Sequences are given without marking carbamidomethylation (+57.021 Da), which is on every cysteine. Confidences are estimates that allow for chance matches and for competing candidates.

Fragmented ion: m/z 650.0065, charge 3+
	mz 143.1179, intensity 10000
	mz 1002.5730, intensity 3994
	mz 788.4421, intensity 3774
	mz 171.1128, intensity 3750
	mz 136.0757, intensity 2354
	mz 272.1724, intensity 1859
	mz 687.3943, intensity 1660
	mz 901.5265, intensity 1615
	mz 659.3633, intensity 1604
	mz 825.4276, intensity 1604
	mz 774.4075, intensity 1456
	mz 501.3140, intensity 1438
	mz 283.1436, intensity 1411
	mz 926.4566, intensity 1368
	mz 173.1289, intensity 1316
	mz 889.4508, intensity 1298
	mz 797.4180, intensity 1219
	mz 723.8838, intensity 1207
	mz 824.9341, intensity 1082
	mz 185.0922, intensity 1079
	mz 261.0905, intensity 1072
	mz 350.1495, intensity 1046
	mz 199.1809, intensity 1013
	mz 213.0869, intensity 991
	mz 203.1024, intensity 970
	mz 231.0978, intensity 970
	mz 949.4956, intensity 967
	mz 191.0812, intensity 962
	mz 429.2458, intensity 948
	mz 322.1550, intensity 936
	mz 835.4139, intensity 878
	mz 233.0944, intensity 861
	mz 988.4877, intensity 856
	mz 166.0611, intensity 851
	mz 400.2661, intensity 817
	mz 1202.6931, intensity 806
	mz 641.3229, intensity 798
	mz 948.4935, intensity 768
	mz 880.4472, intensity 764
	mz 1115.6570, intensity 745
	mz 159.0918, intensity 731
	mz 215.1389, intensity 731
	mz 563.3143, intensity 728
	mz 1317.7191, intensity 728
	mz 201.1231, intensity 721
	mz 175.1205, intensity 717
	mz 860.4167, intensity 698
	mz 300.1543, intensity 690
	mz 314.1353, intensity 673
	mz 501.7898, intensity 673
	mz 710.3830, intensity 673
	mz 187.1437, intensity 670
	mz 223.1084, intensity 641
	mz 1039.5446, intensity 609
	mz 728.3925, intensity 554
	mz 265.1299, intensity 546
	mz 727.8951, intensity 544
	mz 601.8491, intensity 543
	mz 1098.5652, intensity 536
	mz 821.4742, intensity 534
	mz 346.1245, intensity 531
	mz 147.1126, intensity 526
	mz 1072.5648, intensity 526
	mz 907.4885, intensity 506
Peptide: GIETTEDSITITWTKPR
Probability: 0.99
Other contenders: none in contention
Modifications: none
Molecular formula: C85H138N22O30
Mass error: +1.4 ppm
Share of listed intensity explained: 64%
Taxon: Psylliodes chrysocephalus
Measured neutral mass: 1946.998 Da
Fragment matches: 143.1179 a2, 159.0918 immonium W, 171.1128 b2, 173.1289 internal-SI-28, 175.1205 y1, 185.0922 internal-TT-18, 187.1437 internal-IT-28, 201.1231 internal-SI, 203.1024 internal-TT, 213.0869 internal-ET-18, 215.1389 internal-IT, 231.0978 internal-ET, 272.1724 y2, 300.1543 b3, 346.1245 internal-TED, 400.2661 y3, 501.3140 y4, 501.7898 y8^2, 601.8491 y10^2, 659.3633 y11^2, 687.3943 y5, 723.8838 y12^2, 774.4075 y13^2, 788.4421 y6, 824.9341 y14^2, 880.4472 y15-18^2, 889.4508 y15^2, 901.5265 y7, 1002.5730 y8, 1115.6570 y9, 1202.6931 y10, 1317.7191 y11

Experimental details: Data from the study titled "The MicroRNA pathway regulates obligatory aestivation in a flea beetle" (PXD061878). The sample is from Psylliodes chrysocephalus. Recorded for this sample: material: whole body, adult females (pool of 4). Digestion: trypsin. The fragmentation method was HCD, and the measurements were made on Q Exactive.